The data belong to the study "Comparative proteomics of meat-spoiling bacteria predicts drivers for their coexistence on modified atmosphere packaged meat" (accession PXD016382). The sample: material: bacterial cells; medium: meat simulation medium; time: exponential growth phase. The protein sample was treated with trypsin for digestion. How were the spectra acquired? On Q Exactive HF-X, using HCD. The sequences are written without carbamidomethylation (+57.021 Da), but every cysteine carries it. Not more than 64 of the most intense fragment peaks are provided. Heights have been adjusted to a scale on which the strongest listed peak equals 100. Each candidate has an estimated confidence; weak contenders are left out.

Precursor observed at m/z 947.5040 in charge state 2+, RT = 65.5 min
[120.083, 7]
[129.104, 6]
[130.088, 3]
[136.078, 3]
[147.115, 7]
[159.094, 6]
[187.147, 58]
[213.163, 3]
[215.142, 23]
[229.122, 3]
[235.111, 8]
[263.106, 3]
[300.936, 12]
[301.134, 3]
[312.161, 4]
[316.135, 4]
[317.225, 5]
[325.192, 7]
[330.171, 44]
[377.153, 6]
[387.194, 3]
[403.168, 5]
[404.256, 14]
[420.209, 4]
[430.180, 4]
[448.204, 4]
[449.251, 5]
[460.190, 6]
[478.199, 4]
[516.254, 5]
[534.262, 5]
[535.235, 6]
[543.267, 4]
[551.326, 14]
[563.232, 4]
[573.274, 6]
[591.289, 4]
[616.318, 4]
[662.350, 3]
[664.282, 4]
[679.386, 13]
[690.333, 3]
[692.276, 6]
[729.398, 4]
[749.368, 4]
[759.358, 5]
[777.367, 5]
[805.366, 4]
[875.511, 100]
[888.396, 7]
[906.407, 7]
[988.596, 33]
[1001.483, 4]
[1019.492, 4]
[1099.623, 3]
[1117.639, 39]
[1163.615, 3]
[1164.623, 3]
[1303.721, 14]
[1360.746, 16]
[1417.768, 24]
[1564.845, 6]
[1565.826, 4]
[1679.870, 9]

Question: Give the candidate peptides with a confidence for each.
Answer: TIDFGGWELPVQFSGIK 99%

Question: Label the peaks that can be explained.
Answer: 120.083 -> imm. F; 129.104 -> y1-H2O; 130.088 -> y1-NH3; 147.115 -> y1; 159.094 -> imm. W; 187.147 -> a2; 215.142 -> b2; 229.122 -> int(ID); 235.111 -> int(FS); 263.106 -> int(DF); 301.134 -> int(GGW); 312.161 -> b3-H2O; 316.135 -> int(WE); 317.225 -> y3; 325.192 -> int(PVQ); 330.171 -> b3; 377.153 -> int(DFGG); 404.256 -> y4; 430.180 -> int(GGWE); 448.204 -> int(FGGW); 516.254 -> b5-H2O; 534.262 -> b5; 551.326 -> y5; 573.274 -> b6-H2O; 591.289 -> b6; 616.318 -> int(PVQFSG); 679.386 -> y6; 749.368 -> a7; 759.358 -> b7-H2O; 777.367 -> b7; 875.511 -> y8; 888.396 -> b8-H2O; 906.407 -> b8; 988.596 -> y9; 1001.483 -> b9-H2O; 1019.492 -> b9; 1099.623 -> y10-H2O; 1117.639 -> y10; 1303.721 -> y11; 1360.746 -> y12; 1417.768 -> y13; 1564.845 -> y14; 1679.870 -> y15

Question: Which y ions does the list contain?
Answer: y1, y3, y4, y5, y6, y8, y9, y10, y11, y12, y13, y14 and y15.